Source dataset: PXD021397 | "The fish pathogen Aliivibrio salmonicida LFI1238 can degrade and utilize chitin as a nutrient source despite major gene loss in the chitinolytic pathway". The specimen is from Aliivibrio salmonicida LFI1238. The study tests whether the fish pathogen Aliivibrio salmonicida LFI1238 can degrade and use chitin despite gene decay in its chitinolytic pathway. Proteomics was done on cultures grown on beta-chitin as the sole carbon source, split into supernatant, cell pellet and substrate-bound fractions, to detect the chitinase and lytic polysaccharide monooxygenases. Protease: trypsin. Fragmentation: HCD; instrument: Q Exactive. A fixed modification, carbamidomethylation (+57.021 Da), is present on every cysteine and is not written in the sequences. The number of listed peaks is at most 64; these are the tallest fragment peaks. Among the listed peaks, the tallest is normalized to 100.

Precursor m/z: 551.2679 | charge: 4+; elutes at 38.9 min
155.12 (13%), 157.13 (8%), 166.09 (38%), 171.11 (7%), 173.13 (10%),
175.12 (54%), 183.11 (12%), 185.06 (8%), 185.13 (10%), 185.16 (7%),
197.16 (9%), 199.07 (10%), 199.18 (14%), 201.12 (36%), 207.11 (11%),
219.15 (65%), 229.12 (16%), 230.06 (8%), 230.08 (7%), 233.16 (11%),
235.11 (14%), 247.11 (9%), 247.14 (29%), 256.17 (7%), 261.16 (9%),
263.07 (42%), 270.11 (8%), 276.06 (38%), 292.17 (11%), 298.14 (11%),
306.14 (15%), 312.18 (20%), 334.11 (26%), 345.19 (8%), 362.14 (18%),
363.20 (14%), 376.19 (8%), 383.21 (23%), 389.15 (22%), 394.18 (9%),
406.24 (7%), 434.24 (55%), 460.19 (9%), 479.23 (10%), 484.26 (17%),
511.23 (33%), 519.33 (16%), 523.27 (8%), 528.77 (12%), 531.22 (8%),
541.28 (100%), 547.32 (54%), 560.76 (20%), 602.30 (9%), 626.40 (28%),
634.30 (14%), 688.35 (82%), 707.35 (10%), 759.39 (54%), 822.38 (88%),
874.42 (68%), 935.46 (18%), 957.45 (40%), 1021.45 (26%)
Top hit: KYAALCDIFVM(+15.99)DAFGTAHR (prob. 99%)
PTMs: oxidation on M11; Molecular formula: C98H148N26O28S2; Monoisotopic mass: 2201.0398 Da; Precursor mass error: +1.2 ppm; From protein: Phosphoglycerate kinase (pgk, B6EMW2); Position in protein: 128-146; Residues the ladder does not order: K1-Y2
Peaks accounted for:
157.13,int AL-CO
175.12,y1
185.13,int AL
201.12,int DI-CO
207.11,int YA-CO
219.15,int FV-CO
229.12,int DI
233.16,int IF-CO
235.11,int YA
247.11,int VM(+15.99)
247.14,int FV
256.17,int AAL
261.16,int IF
263.07,int M(+15.99)D
276.06,int CD
292.17,b2
306.14,int YAA
312.18,y2
334.11,int M(+15.99)DA
345.19,b3-H2O
362.14,int VM(+15.99)D
363.20,b3
376.19,int DIF
383.21,y3
389.15,int LCD
394.18,int FVM(+15.99)
406.24,a4
434.24,b4
460.19,int ALCD
479.23,y9-CH4SO++
484.26,y4
511.23,y9++
519.33,a5
523.27,y5-H2O
528.77,y10-CH4SO++
541.28,y5
547.32,b5
560.76,y10++
602.30,y11-CH4SO++
634.30,y11++
688.35,y6
707.35,b6
759.39,y7
822.38,b7
874.42,y8
935.46,b8
957.45,y9-CH4SO
1021.45,y9